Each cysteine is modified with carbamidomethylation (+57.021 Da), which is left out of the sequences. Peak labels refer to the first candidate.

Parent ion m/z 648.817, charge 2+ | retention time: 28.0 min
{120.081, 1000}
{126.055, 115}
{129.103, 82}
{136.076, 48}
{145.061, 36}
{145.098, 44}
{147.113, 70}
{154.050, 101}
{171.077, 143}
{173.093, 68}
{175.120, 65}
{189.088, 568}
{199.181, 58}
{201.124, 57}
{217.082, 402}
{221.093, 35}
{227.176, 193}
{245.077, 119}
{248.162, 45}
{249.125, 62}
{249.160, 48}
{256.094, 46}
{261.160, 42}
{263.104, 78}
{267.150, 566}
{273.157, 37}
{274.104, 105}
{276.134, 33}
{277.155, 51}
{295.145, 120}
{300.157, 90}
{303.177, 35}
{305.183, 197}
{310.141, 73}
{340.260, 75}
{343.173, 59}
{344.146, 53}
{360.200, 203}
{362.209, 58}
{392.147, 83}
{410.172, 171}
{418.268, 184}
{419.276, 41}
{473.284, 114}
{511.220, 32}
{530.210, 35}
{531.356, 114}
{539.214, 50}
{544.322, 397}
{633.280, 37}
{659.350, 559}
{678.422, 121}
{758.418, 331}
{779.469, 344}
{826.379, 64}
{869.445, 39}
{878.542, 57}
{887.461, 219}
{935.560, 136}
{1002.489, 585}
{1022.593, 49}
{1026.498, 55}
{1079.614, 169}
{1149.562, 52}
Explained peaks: 120.081 is immonium F | 1002.489 is y10 | 267.150 is a2 | 659.350 is y7 | 217.082 is DE-28 internal | 544.322 is y6 | 758.418 is y8 | 887.461 is y9 | 360.200 is y4 | 410.172 is b3 | 295.145 is b2 | 245.077 is DE internal | 473.284 is y5 | 300.157 is DAI internal | 392.147 is FDE internal | 263.104 is FD internal | 175.120 is y1 | 343.173 is y4-17 | 344.146 is DEV internal | 1149.562 is y11 | 539.214 is b4 | 869.445 is y9-18 | 303.177 is y3 | 511.220 is a4
Best match: FFDEVDAIGGAR
Reliability: 99%
Modifications: none; Molecular formula: C58H85N15O19; Calculated monoisotopic mass: 1295.6146 Da; Share of listed intensity explained: 58%; Backbone bonds with an ion: 10 of 11; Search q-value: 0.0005; Protein match: 26S proteasome regulatory subunit 7 homolog A (RPT1A, Q9SSB5); Position in protein: 266-277; Species: Arabidopsis thaliana; Termini: one end was not made by the enzyme; Residues whose order the peaks leave open: G10-A11

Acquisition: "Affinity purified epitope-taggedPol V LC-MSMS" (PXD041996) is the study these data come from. Derived from Arabidopsis thaliana. Conditions of this sample: strain: T87 cell line; material: cultured cells; genotype: stably expressing 3xFLAG-10xHis-NRPE1 and GFP; extract: anti-FLAG affinity purified Pol V complex; medium: JPL3 medium. Protease for the digest: trypsin. Acquisition: HCD on Q Exactive.